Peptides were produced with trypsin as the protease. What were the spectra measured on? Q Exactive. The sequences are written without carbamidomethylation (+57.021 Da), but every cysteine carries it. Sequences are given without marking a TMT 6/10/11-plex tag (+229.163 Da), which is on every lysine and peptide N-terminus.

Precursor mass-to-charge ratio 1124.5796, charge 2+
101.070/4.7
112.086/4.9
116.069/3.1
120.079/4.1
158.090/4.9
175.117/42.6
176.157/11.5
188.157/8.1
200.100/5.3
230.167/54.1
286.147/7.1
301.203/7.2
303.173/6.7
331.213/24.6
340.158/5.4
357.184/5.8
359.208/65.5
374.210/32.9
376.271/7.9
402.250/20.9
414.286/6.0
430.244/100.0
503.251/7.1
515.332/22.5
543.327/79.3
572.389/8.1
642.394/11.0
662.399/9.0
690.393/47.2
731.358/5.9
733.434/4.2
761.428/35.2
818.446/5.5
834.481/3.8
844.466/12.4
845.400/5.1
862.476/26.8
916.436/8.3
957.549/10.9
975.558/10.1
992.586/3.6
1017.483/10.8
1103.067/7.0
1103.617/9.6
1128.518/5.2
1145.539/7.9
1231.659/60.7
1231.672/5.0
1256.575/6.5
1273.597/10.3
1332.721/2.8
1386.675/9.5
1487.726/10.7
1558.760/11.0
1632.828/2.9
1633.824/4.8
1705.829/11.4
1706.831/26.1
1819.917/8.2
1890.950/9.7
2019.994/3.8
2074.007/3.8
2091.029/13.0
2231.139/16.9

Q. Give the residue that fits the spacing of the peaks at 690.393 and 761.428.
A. Delta = 71.035; match: alanine (A) (residue mass 71.037).

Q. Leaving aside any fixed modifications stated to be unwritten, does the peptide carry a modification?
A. The answer is no.

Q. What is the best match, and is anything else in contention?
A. EAIFATLQQTANDLEAQR (prob. 0.90)

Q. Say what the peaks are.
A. y1+ 175.117, y2+ 303.173, y3+ 374.210, y4+ 503.251, y6+ 731.358, y7+ 845.400, y8+ 916.436, y9+ 1017.483, y10+ 1145.539, y11+ 1273.597, y12+ 1386.675, y13+ 1487.726, y14+ 1558.760, y15+ 1705.829, b1+ 359.208, b2+ 430.244, b3+ 543.327, b4+ 690.393, b5+ 761.428, b6+ 862.476, b7+ 975.558, b8+ 1103.617, b9+ 1231.672, b10+ 1332.721, b13+ 1632.828, y1-NH3+ 158.090, y2-NH3+ 286.147, y3-NH3+ 357.184, y10-NH3+ 1128.518, y11-NH3+ 1256.575, b6-H2O+ 844.466, b7-H2O+ 957.549, a1+ 331.213, a2+ 402.250, a3+ 515.332, a4+ 662.399, a5+ 733.434, a6+ 834.481, internal AQ 200.100, Q immonium 101.070, R-NH3 immonium 112.086, F immonium 120.079, cleaved tag 230.167, b13+ isotope 1633.824

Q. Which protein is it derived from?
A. Tektin (NEMVEDRAFT_v1g116976, A7SG13), residues 241 to 258.

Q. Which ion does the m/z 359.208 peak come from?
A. The peak at m/z 359.208 comes from b1+, that is, the first residue (E), charge 1+.